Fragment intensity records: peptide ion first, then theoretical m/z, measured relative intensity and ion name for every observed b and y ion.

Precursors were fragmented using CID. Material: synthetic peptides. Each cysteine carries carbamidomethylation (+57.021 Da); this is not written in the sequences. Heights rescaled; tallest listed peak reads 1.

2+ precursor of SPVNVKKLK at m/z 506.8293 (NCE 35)
(147.113 0.114) y1 | (185.092 0.170) b2 | (258.697 0.034) y4^2 | (260.197 0.227) y2 | (284.160 0.193) b3 | (313.187 0.034) b6^2 | (365.253 0.148) y6^2 | (377.235 0.034) b7^2
(388.292 0.318) y3 | (398.203 0.205) b4 | (414.787 0.432) y7^2 | (433.777 0.239) b8^2 | (463.313 0.636) y8^2 | (516.387 0.250) y4 | (615.455 0.227) y5 | (625.367 0.216) b6
(729.498 0.716) y6 | (753.462 0.284) b7 | (828.567 0.295) y7 | (866.546 1.000) b8

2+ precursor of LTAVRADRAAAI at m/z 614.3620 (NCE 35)
(286.176 0.010) b3 | (442.259 0.080) b8^2 | (471.778 0.010) y9^2 | (477.778 0.020) b9^2 | (501.314 0.220) y5 | (507.296 0.060) y10^2 | (513.296 0.090) b10^2 | (541.346 0.030) b5
(548.815 0.230) b11^2 | (557.820 1.000) y11^2 | (687.378 0.060) y7 | (727.410 0.220) b7

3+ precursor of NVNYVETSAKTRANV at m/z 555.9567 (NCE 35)
(214.119 0.050) b2 | (474.267 0.020) y9^2 | (491.225 0.010) b4 | (538.788 0.040) y10^2 | (588.323 0.080) y11^2 | (669.854 0.060) y12^2 | (726.876 1.000) y13^2 | (776.410 0.020) y14^2

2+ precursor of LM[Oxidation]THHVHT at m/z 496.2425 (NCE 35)
(257.124 0.100) y2 | (261.127 0.060) b2 | (315.659 0.010) y5^2 | (356.193 0.070) y3 | (362.174 0.040) b3 | (366.183 0.070) y6^2 | (436.713 1.000) b7^2 | (439.701 0.110) y7^2
(630.311 0.060) y5 | (636.292 0.150) b5 | (731.358 0.180) y6 | (735.361 0.260) b6 | (872.420 0.030) b7

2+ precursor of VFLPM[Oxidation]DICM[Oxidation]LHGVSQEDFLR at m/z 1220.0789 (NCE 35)
(435.271 0.267) y3 | (550.298 0.067) y4 | (860.911 0.200) y14^2 | (894.432 0.600) y7 | (993.500 0.133) y8 | (1040.469 1.000) y17^2 | (1050.521 0.933) y9 | (1097.010 0.333) y18^2
(1139.493 0.133) b9 | (1170.545 0.133) y19^2 | (1252.577 0.067) b10 | (1300.664 0.133) y11 | (1389.636 0.267) b11 | (1447.700 0.133) y12 | (1545.726 0.333) b13 | (1607.730 0.200) y13
(1720.815 0.200) y14

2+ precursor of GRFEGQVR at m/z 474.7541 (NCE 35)
(175.119 0.340) y1 | (214.130 0.190) b2 | (245.624 0.020) b4^2 | (274.187 0.080) y2 | (338.164 0.020) b6^2 | (361.198 0.060) b3 | (368.193 0.060) y6^2 | (387.698 0.030) b7^2
(402.246 0.060) y3 | (446.243 0.120) y7^2 | (459.267 1.000) y4 | (490.241 0.430) b4 | (547.262 0.070) b5 | (588.310 0.430) y5 | (675.321 0.470) b6 | (735.378 0.830) y6
(774.389 0.430) b7

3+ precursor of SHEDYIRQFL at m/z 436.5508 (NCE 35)
(132.102 0.050) y1 | (279.170 0.040) y2 | (338.711 0.020) y5^2 | (373.161 0.100) b6^2 | (407.229 0.020) y3 | (420.242 0.010) y6^2 | (451.212 0.080) b7^2 | (469.168 0.010) b4
(515.241 0.190) b8^2 | (563.330 0.170) y4 | (588.775 1.000) b9^2 | (632.231 0.110) b5 | (676.414 0.020) y5